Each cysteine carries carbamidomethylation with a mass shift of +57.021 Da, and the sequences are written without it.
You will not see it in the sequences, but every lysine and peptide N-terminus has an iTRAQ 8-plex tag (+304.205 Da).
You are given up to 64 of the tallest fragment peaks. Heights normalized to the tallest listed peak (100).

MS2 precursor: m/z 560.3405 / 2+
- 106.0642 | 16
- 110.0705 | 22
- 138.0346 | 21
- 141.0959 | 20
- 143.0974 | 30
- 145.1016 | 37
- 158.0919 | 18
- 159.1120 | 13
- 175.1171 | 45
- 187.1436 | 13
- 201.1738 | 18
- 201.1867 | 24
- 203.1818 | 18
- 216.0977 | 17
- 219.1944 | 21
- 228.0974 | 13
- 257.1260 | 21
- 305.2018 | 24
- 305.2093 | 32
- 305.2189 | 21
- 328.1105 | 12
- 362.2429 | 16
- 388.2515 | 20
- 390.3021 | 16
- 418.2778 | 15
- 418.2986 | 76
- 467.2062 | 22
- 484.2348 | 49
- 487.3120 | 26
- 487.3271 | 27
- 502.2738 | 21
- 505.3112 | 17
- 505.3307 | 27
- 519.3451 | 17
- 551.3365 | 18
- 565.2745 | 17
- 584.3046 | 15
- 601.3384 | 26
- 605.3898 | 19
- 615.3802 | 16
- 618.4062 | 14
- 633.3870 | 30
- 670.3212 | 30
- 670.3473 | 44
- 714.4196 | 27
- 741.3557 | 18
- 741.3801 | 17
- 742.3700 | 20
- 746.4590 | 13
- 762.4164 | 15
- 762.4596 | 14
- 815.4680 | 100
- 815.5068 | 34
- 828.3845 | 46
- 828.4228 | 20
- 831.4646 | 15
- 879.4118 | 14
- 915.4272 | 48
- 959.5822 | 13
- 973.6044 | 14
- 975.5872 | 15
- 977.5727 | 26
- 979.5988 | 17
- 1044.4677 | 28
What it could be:
- TLVQQAR (90%)
Formula: C41[13C]7H86N15[15N]O14
Calculated monoisotopic mass: 1118.6715 Da
Share of listed intensity explained: 16%
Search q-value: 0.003
Precursor neutral mass: 1118.666 Da
Order not fixed by the main ion series: Q5-A6
Identified fragments:
- 175.1171: y1
- 502.2738: y4
- 601.3384: y5
- 714.4196: y6
- 519.3451: b2
- 618.4062: b3
- 746.4590: b4
- 158.0919: y1-NH3
- 584.3046: y5-NH3
- 551.3365: precursor-H2O(2+)
- 305.2093: whole tag

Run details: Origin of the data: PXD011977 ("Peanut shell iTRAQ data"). Taxonomy: Arachis hypogaea. The sample: run type: fraction series; material: shell; extract: high-pH reversed-phase peptide fraction; itraq channels: mixed treatment conditions. Protein cleavage by trypsin. The peptides were measured on TripleTOF 5600.